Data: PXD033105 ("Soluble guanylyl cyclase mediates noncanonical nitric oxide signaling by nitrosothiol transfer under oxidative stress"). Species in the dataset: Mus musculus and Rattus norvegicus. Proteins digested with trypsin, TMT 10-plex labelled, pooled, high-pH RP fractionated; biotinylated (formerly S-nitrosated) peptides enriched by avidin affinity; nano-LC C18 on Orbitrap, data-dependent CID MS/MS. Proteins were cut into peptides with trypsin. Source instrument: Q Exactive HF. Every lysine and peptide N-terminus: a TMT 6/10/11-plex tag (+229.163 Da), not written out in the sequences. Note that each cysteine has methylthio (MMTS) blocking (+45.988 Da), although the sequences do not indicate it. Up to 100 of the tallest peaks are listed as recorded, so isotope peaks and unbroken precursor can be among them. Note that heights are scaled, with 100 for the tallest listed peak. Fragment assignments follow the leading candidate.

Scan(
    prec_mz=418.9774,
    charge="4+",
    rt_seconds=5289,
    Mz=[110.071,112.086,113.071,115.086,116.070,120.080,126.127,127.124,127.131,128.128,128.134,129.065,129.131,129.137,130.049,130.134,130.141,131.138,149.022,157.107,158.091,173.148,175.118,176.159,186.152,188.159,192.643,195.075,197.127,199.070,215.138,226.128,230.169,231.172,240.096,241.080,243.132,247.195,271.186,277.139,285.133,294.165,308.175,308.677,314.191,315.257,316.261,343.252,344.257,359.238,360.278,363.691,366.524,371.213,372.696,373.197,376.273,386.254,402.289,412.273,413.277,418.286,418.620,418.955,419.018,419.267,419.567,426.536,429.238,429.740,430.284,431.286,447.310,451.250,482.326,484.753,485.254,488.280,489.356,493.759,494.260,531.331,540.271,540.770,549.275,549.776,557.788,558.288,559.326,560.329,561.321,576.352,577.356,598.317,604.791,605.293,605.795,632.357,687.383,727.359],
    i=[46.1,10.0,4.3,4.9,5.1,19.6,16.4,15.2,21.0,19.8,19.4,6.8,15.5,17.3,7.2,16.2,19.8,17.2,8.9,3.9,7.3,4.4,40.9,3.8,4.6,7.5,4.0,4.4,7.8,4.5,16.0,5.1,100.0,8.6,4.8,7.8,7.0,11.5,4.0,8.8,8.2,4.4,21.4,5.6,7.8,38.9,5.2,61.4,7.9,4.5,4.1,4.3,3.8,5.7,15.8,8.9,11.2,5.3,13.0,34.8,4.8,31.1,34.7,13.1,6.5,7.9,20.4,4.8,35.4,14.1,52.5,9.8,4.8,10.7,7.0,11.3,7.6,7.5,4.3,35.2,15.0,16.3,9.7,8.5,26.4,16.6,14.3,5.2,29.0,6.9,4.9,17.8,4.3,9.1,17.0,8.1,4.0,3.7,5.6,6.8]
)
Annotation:
175.12 y1
308.18 y4 2+
372.70 y5 2+
429.24 y6 2+
493.76 y7 2+
557.79 y8 2+
343.25 b1
430.28 b2
559.33 b3
687.38 b4
157.11 y1-H2O
158.09 y1-NH3
314.19 y2-NH3
451.25 y3-NH3
226.13 y3-NH3 2+
598.32 y4-NH3
727.36 y5-NH3
363.69 y5-H2O 2+
484.75 y7-H2O 2+
549.28 y8-NH3 2+
412.27 b2-H2O
315.26 a1
402.29 a2
531.33 a3
215.14 int EL-CO
243.13 int EL
285.13 int FH
294.17 int HR
110.07 imm(H)
112.09 imm(R-NH3)
120.08 imm(F)
230.17 intact tag
126.13 reporter
127.12 reporter
127.13 reporter
128.13 reporter
128.13 reporter
129.13 reporter
129.14 reporter
130.13 reporter
130.14 reporter
131.14 reporter
231.17 intact tag M+1
308.68 y4 2+ M+1
316.26 a1 M+1
344.26 b1 M+1
373.20 y5 2+ M+1
413.28 b2-H2O M+1
429.74 y6 2+ M+1
431.29 b2 M+1
485.25 y7-H2O 2+ M+1
494.26 y7 2+ M+1
549.78 y8-NH3 2+ M+1
558.29 y8 2+ M+1
560.33 b3 M+1
Peptide call: LSEQELEFHRR
Match probability: 99%
Modified residues: only the fixed ones | Molecular formula: C70[13C]4H118N21[15N]O22 | Calculated mass: 1671.8896 Da | Precursor mass error: -5.4 ppm | Explained intensity: 73% | Bond coverage: 8 of 10 | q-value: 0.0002 | Residues whose order the peaks leave open: F8-R10